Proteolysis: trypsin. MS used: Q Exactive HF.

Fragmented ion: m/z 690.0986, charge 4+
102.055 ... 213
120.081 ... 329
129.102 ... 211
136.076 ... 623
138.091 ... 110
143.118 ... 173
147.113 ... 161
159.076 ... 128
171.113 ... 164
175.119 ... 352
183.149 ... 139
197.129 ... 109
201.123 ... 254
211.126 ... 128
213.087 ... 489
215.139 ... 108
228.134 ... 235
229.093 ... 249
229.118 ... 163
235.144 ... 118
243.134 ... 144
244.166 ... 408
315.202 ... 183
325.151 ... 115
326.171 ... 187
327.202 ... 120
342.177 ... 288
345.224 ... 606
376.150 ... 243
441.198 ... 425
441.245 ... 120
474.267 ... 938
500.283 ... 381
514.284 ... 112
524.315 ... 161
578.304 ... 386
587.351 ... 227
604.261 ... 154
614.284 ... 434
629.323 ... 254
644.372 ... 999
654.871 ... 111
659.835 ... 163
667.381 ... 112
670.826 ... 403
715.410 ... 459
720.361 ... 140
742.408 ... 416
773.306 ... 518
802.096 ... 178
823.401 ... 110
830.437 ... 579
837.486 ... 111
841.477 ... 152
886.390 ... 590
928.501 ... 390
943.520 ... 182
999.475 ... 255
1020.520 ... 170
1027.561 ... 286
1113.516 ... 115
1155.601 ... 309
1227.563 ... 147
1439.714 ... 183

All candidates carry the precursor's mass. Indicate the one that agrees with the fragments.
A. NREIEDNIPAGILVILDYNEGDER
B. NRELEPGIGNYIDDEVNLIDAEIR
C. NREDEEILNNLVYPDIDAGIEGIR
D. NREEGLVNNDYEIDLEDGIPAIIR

C, peptide NREDEEILNNLVYPDIDAGIEGIR.

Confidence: 99%
Fragment ions: 102.06 -> E immonium | 136.08 -> Y immonium | 143.12 -> int. GI-28 | 171.11 -> int. GI | 175.12 -> y1 | 201.12 -> int. DI-28 | 213.09 -> int. PD | 215.14 -> int. EI-28 | 228.13 -> int. LN | 229.09 -> int. NN | 229.12 -> int. DI | 243.13 -> int. EI | 326.17 -> int. PDI | 327.20 -> int. NLV | 342.18 -> int. LNN | 345.22 -> y3 | 376.15 -> int. YPD | 441.20 -> int. PDID | 441.25 -> int. NNLV | 474.27 -> y4 | 578.30 -> y11^2+ | 587.35 -> y5 | 614.28 -> b10^2+ | 644.37 -> y6 | 659.84 -> y12^2+ | 670.83 -> b11^2+ | 715.41 -> y7 | 720.36 -> b12^2+ | 773.31 -> b6 | 830.44 -> y8 | 886.39 -> b7 | 943.52 -> y9 | 999.48 -> b8 | 1113.52 -> b9 | 1155.60 -> y11 | 1227.56 -> b10 | 1439.71 -> b12